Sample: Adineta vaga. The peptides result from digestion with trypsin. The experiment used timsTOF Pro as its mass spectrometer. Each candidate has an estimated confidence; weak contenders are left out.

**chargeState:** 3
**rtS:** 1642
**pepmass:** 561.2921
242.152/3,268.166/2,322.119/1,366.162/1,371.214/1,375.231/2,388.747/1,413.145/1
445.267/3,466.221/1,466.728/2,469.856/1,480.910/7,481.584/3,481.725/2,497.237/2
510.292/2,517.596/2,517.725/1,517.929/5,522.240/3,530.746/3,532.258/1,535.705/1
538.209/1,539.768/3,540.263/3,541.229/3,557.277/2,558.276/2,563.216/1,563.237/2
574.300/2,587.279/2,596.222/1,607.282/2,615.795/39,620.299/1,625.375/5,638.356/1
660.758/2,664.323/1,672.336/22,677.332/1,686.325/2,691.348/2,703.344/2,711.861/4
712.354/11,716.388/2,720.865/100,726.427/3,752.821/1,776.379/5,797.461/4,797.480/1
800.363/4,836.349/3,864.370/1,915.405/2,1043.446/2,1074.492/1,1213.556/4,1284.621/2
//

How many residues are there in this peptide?
Length: 14 residues.

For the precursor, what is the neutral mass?
1680.854 Da, the result of (m/z minus 1.00728) times 3.

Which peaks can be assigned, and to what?
445.267 = y3, 574.300 = y4, 703.344 = y5, 466.221 = y7^2, 530.746 = y8^2, 587.279 = y9^2, 615.795 = y10^2, 672.336 = y11^2, 720.865 = y12^2, 480.910 = y12^3, 242.152 = b2, 557.277 = y4-NH3, 686.325 = y5-NH3, 800.363 = y6-NH3, 1043.446 = y8-NH3, 1213.556 = y10-NH3, 607.282 = y10-NH3^2, 711.861 = y12-H2O^2, 712.354 = y12-NH3^2, 776.379 = y13-NH3^2, 268.166 = PIG internal, 510.292 = PIGLE internal

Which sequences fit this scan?
- LQPIGLENNEENRR	very high, 99%